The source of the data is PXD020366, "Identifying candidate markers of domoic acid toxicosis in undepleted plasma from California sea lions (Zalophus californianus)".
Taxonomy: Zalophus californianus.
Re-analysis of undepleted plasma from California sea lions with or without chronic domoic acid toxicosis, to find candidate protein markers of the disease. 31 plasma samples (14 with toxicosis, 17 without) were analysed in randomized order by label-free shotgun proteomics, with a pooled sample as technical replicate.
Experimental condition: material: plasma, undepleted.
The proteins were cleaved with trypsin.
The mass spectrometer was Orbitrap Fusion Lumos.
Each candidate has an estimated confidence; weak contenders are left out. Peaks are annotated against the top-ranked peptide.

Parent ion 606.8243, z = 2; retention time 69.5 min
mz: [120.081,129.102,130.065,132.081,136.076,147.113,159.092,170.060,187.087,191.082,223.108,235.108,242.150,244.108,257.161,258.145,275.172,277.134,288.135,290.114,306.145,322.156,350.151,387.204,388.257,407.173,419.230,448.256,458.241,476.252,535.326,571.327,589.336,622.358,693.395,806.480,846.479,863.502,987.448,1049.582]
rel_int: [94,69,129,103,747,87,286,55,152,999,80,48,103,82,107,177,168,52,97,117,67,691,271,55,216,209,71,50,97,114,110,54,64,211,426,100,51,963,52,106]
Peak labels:
y1 +K 147.113
y2 +Q 275.172
y3 +L 388.257
y4 +F 535.326
y5 +S 622.358
y6 +A 693.395
y7 +I 806.480
y8 +G 863.502
y9 +W 1049.582
b2 +YW 350.151
b3 +G 407.173
y1-18 129.102
y2-18 257.161
y2-17 258.145
y8-17 846.479
a2 322.156
int SF 235.108
int LQ 242.150
int WG 244.108
int ASF-18 288.135
int ASF 306.145
int IASF 419.230
int SFLQ 476.252
immonium F 120.081
immonium Y 136.076
immonium W 159.092
Proposed sequence: YWGIASFLQK (firm)
Modified residues: none
Monoisotopic mass: 1211.6339 Da
Error: +0.1 ppm
Backbone bonds with an ion: 9 of 9
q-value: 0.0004
Protein: Retinol-binding protein (RBP4, A0A6J2D9M0)
Location: 108-117
Measured neutral mass: 1211.634 Da
Stretches of unproven order: none